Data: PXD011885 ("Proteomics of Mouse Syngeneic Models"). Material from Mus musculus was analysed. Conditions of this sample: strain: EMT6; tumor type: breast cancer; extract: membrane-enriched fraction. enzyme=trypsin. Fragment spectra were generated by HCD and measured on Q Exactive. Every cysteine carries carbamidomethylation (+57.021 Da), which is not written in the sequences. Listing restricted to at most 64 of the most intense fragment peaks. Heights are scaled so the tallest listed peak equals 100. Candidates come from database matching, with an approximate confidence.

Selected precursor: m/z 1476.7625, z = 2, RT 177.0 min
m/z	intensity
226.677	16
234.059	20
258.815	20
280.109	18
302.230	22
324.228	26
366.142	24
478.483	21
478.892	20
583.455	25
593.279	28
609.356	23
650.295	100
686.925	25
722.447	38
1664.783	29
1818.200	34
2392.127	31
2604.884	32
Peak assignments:
324.228 → b3
593.279 → y5
650.295 → y6
722.447 → b7
1664.783 → y15
Candidates:
- LPIIDVAPLDIGAPDQEFGLDIGPACFV [60%]
Observed mass: 2951.510 Da